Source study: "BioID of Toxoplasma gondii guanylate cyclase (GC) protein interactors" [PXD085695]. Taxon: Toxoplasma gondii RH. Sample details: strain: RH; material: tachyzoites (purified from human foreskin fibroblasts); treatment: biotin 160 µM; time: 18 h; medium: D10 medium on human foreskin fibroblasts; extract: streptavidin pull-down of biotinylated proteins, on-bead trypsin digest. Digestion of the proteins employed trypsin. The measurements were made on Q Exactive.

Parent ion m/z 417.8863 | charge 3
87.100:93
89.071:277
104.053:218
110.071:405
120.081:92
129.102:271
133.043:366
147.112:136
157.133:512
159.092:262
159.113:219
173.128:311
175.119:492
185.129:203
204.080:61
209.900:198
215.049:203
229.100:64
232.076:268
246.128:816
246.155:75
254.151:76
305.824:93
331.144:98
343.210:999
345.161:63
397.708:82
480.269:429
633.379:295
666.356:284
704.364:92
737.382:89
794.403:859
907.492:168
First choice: IAC(cam)IGAWHPAR
How sure: confident
Lower-ranked matches: none in contention
PTMs: carbamidomethylation on C3 | Calculated mass: 1250.6342 Da | Precursor mass error: +2.3 ppm | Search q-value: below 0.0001 | Protein match: 60S ribosomal protein L3, putative (BN1205_068250, B9PMX8) | Location: 248-258 | Observed mass: 1250.637 Da | Order not shown by the fragments: I1-A2, A6-W7
Explained peaks: {"Imm-H": 110.071, "Imm-C(cam)": 133.043, "a2": 157.133, "Imm-W": 159.092, "y1": 175.119, "b2": 185.129, "internal AC(cam)-CO": 204.080, "internal AC(cam)": 232.076, "y2": 246.155, "internal C(cam)IG": 331.144, "y3": 343.210, "b3": 345.161, "y7^2": 397.708, "y4": 480.269, "y6": 737.382, "y7": 794.403, "y8": 907.492}